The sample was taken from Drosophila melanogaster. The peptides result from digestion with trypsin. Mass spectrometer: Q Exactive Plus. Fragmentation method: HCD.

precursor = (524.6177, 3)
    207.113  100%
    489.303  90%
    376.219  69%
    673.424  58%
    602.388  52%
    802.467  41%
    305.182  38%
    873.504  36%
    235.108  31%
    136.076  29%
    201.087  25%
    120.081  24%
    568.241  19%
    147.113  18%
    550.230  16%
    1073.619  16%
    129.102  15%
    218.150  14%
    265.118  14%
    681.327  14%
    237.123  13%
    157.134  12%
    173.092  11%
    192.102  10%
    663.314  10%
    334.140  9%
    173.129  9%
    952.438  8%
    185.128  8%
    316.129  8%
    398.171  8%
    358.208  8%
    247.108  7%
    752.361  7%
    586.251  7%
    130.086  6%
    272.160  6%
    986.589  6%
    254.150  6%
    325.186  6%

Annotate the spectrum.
[(147.113, "y1"), (218.150, "y2"), (305.182, "y3"), (376.219, "y4"), (489.303, "y5"), (602.388, "y6"), (673.424, "y7"), (802.467, "y8"), (873.504, "y9"), (986.589, "y10"), (1073.619, "y11"), (235.108, "b2"), (398.171, "b3"), (586.251, "b5"), (129.102, "y1-H2O"), (130.086, "y1-NH3"), (358.208, "y4-H2O"), (568.241, "b5-H2O"), (681.327, "b6-H2O"), (752.361, "b7-H2O"), (952.438, "b9-H2O"), (207.113, "a2"), (157.134, "int. IA-CO"), (173.092, "int. AE-CO"), (185.128, "int. IA"), (201.087, "int. AE"), (237.123, "int. YT-CO"), (247.108, "int. YT-H2O"), (254.150, "int. SIA-H2O"), (265.118, "int. YT"), (272.160, "int. SIA"), (120.081, "F immonium"), (136.076, "Y immonium")]

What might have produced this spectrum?
SFYTSIAEALLASAK
Conf.: secure, 99%
Close rivals: -